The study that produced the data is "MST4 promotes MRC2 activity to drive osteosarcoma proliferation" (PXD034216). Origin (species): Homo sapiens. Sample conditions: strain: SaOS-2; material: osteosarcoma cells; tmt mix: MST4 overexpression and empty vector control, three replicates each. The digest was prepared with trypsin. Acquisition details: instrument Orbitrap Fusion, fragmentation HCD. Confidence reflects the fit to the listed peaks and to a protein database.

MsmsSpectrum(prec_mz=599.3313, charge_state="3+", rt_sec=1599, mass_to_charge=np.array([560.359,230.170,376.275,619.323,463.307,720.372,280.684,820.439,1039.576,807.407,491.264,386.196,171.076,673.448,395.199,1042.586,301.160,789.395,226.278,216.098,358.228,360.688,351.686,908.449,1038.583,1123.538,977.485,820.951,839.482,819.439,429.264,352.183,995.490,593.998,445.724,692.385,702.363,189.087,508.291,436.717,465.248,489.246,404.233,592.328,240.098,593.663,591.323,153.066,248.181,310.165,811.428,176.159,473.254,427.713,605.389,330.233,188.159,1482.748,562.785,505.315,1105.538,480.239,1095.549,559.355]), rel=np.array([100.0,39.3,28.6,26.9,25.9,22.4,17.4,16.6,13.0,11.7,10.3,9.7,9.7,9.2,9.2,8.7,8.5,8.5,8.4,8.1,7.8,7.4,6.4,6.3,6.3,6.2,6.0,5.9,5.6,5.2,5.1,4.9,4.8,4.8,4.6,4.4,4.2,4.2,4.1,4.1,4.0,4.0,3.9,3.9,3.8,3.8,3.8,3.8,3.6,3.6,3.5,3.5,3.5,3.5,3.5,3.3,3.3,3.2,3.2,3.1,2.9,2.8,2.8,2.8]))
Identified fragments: {"internal TS-H2O": 171.08, "internal TS": 189.09, "internal SQ": 216.10, "whole tag": 230.17, "y(3)^2": 280.68, "y(1)": 376.28, "b(2)": 404.23, "y(2)": 463.31, "b(3)-H2O": 473.25, "b(3)": 491.26, "y(3)": 560.36, "b(4)": 619.32, "y(4)": 673.45, "b(5)-H2O": 702.36, "b(5)": 720.37, "b(6)-H2O": 789.40, "b(6)": 807.41, "b(7)": 908.45, "b(8)": 995.49, "a(9)": 1095.55, "b(9)-H2O": 1105.54, "b(9)": 1123.54}
Likeliest peptide: (+229.16)-SSSQTSTSQLPSK(+229.16) 0.99
Mods: a TMT 6/10/11-plex tag on the N-terminus and a TMT 6/10/11-plex tag on K13 | Elemental formula: C69[13C]8H132N18[15N]2O28 | Calculated mass: 1794.9729 Da | Mass error: -0.5 ppm | Intensity explained: 61% | Backbone bonds with an ion: 11 of 12 | Measured neutral mass: 1794.972 Da